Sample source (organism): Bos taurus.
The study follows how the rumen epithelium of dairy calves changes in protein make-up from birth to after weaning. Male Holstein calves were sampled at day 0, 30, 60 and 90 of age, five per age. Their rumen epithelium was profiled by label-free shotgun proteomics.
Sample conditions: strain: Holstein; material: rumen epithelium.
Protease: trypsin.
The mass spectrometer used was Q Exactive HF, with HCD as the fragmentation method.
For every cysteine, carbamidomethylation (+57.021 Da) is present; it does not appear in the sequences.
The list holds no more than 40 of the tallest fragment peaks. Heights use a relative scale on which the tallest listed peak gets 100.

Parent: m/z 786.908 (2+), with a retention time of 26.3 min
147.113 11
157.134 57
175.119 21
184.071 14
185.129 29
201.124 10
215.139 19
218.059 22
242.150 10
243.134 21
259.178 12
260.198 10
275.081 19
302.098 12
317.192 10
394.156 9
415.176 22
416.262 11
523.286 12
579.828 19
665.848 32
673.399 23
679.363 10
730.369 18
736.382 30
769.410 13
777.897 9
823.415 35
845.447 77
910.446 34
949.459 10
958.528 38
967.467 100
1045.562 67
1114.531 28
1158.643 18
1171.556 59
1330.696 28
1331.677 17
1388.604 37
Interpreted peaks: y1 = 175.119 | internal-LS = 201.124 | a2 = 215.139 | b2 = 243.134 | internal-EGD = 302.098 | y3 = 317.192 | b4 = 415.176 | y4 = 416.262 | y10^2 = 523.286 | y11^2 = 579.828 | y13^2 = 665.848 | y6 = 673.399 | y14^2 = 730.369 | y8 = 845.447 | y9 = 958.528 | y10 = 1045.562 | y11 = 1158.643 | y13 = 1330.696
Peptide candidates:
#1 LEGDLSLGDKEVAAR (0.90)
Calculated mass: 1571.8155 Da
Backbone bonds with an ion: 10 of 14
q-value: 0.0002
Species: Bos taurus
Precursor neutral mass: 1571.801 Da
Probable second peptide in the scan: AIGCGFGSSGGSSSTIK (2+), giving y1 = 147.113 | b2 = 185.129 | b3 = 242.150 | y2 = 260.198 | y7 = 679.363 | y8 = 736.382 | y9 = 823.415 | y10 = 910.446 | y11 = 967.467 | y12 = 1114.531 | y13 = 1171.556 | y15 = 1388.604